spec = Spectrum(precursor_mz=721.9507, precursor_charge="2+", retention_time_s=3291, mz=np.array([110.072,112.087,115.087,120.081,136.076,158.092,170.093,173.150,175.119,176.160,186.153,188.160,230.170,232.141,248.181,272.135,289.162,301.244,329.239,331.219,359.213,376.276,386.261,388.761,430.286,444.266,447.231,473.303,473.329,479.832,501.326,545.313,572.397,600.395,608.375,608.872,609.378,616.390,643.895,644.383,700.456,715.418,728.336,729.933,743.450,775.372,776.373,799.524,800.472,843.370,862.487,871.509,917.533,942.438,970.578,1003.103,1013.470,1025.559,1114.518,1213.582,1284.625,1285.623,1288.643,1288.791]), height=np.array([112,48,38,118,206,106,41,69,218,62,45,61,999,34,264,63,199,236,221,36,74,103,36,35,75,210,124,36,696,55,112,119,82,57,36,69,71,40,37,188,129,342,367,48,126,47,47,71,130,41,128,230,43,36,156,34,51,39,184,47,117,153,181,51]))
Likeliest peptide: (+229.16)-VDTVVGAVPK(+229.16)
Match probability: 99%
Modifications: a TMT 6/10/11-plex tag on the N-terminus and a TMT 6/10/11-plex tag on K10
Molecular formula: C60[13C]8H117N13[15N]2O18
Calculated monoisotopic mass: 1441.8910 Da
Error: -2.9 ppm
Cleavages seen: 9 of 9
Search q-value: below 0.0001
Protein match: Thioredoxin 1 (trxA, P12243)
Location: 87-96
Organism: Synechococcus elongatus
Order taken from the database: none
What each peak is: 230.17 (tag ion); 473.33 (y(2)); 301.24 (a(1)); 871.51 (b(7)); 329.24 (b(1)); 444.27 (b(2)); 644.38 (b(4)); 970.58 (b(8)); 800.47 (b(6)); 700.46 (y(5)); 743.45 (b(5)); 545.31 (b(3)); 376.28 (y(1)); 572.40 (y(3)); 799.52 (y(6)); 616.39 (a(4))
Another precursor seems to contribute: (+229.16)-VTAVDFYEGGR/2 at m/z 721.88, with 175.12 (y(1)); 232.14 (y(2)); 289.16 (y(3)); 430.29 (b(2)); 501.33 (b(3)); 600.40 (b(4)); 715.42 (b(5)); 728.34 (y(6)); 862.49 (b(6)); 942.44 (y(8)); 1013.47 (y(9)); 1114.52 (y(10))

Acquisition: Material from Synechococcus elongatus PCC 7942 = FACHB-805 was analysed. Sample details: strain: PCC 7942; method: TMT labelling, nanoLC-MS/MS Q Exactive HF-X, HCD DDA; mixed conditions: uninduced, 2 h induced, 4 h induced degron system (3 replicates each). The protease used was trypsin.